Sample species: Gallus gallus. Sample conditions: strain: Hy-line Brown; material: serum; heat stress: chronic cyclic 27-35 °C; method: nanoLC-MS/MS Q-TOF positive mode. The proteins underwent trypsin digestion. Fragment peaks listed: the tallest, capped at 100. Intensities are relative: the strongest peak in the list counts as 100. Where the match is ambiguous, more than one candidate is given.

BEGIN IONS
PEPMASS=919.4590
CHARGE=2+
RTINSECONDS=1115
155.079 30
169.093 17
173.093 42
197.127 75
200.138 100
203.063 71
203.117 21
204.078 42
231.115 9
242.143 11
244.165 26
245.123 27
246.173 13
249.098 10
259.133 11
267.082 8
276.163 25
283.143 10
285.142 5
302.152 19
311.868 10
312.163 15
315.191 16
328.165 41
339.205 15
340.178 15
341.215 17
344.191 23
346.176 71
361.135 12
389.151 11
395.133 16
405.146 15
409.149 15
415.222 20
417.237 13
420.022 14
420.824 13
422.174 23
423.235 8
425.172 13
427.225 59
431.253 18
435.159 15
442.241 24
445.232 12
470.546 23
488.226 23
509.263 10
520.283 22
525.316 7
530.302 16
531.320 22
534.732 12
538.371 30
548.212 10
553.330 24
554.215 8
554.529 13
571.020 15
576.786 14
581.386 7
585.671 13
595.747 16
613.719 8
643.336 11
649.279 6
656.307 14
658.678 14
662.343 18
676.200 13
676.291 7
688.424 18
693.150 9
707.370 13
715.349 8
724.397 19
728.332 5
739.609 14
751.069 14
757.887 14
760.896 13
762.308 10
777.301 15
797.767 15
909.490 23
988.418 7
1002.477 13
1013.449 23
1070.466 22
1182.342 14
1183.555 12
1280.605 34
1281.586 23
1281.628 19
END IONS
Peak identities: b2 197.127, y2-NH3 259.133, y2 276.163, b3 344.191, b4-H2O 427.225, b4 445.232, y9 1013.449, y10 1070.466, y11 1183.555, y12 1280.605, y12 isotope 1281.628
Leading candidate: VPFTLPLGPSSSSYETR, probability 0.99
Modified residues: none | Chemical formula: C83H128N20O27 | Monoisotopic mass: 1836.9258 Da | Intensity explained: 17% | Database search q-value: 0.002 | Observed mass: 1836.903 Da | Order not shown by the fragments: V1-P2, P9-E15, T16-R17